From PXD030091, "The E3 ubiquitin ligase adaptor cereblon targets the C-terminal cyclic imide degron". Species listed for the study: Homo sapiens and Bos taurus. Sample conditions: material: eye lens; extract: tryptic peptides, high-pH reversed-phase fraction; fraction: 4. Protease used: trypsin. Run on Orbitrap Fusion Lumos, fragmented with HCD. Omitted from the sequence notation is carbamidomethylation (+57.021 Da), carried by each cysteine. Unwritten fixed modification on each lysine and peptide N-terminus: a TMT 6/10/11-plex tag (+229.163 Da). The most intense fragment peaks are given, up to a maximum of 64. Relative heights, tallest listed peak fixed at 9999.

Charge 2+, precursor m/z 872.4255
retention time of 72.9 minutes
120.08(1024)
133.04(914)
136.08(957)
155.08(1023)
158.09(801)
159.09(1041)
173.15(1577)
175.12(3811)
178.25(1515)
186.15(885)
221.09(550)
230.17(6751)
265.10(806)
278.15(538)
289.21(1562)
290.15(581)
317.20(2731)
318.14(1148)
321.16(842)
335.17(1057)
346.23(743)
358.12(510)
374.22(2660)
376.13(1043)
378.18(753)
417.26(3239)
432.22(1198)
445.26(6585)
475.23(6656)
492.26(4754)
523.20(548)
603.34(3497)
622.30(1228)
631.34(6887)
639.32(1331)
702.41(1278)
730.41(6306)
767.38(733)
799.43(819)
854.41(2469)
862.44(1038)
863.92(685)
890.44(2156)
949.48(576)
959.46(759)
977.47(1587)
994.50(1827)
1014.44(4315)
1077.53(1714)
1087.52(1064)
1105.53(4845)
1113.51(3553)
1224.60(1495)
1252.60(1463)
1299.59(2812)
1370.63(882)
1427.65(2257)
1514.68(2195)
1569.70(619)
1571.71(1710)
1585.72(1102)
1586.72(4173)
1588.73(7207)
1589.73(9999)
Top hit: SGAWVCSQFPGYR (0.99)
Calculated mass: 1742.8402 Da; Matched intensity: 74%; Precursor neutral mass: 1742.836 Da; Peptide ends: one end was not made by the enzyme
Peak annotations: b4 at 631.34, cleaved tag at 230.17, y4-NH3 at 475.23, b3 at 445.26, b5 at 730.41, b8 at 1105.53, y4 at 492.26, y8 at 1014.44, y1 at 175.12, y9 at 1113.51, a4 at 603.34, a3 at 417.26, y10 at 1299.59, b1 at 317.20, b2 at 374.22, y7 at 854.41, y12 at 1427.65, b6 at 890.44, a8 at 1077.53, b7 at 977.47, a1 at 289.21, a9 at 1224.60, b9 at 1252.60, y5 at 639.32, a5 at 702.41, y5-NH3 at 622.30, internal-PGY at 318.14, b8-H2O at 1087.52, internal-CSQ at 376.13, imm. W at 159.09, a6 at 862.44, imm. F at 120.08, internal-PG at 155.08, imm. Y at 136.08, imm. C(cam) at 133.04, y11 at 1370.63, y2-NH3 at 321.16, y1-NH3 at 158.09, b7-H2O at 959.46, y3-NH3 at 378.18, a2 at 346.23, y6 at 767.38, precursor-NH3 2+ at 863.92, a7 at 949.48, internal-GY at 221.09, internal-CSQF at 523.20, internal-CSQ-H2O at 358.12